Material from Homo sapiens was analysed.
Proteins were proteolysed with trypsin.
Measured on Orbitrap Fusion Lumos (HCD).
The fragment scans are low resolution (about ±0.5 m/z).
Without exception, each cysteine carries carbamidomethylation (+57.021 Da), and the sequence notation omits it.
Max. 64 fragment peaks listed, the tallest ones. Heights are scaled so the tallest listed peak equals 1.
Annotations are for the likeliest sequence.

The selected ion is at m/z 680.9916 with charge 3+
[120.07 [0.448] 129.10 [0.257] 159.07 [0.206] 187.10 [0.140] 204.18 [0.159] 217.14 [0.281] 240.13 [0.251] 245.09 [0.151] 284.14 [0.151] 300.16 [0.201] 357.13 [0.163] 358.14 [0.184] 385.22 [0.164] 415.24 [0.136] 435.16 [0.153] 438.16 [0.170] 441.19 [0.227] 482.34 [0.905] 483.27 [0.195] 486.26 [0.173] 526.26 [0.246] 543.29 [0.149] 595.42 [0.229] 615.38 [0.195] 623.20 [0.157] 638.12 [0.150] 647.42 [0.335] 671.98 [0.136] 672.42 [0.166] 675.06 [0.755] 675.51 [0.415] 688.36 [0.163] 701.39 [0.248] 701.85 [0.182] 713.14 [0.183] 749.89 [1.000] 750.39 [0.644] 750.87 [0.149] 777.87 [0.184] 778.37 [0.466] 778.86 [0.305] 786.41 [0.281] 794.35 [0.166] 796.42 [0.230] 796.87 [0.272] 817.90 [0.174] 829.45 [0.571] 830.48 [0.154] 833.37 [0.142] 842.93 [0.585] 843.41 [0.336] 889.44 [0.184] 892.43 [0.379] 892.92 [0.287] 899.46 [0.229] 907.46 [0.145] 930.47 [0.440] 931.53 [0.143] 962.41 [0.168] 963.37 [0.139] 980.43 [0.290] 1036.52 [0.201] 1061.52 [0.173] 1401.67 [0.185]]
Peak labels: 284.14: y2; 385.22: y3; 482.34: y4; 595.42: y5; 829.45: y7; 415.24: y7^2+; 930.47: y8; 1061.52: y9; 1401.67: y13; 701.39: y13^2+; 749.89: y14^2+; 778.37: y15^2+; 300.16: b3; 486.26: b4; 543.29: b5; 794.35: b8; 980.43: b10; 129.10: y1-H2O; 615.38: y11-H2O^2+; 526.26: b5-NH3; 623.20: b6-NH3; 833.37: b9-H2O; 962.41: b10-H2O; 675.06: precursor-H2O^3+; 120.07: F immonium; 159.07: W immonium; 483.27: y4 isotope; 830.48: y7 isotope; 931.53: y8 isotope
Sequence: QGNWGPPGGEMTFSIPTHK
Confidence: 99%
Molecular formula: C91H133N25O27S
Error: +0.3 ppm
Cleavages seen: 12 of 18
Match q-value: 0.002
Source protein: Far upstream element-binding protein 2 (KHSRP, Q92945)
Residues: 417-435
Species: Homo sapiens
Neutral mass: 2039.953 Da
Order not fixed by the main ion series: Q1-N3, P7-G8, G9-E10, F13-S14, H18-K19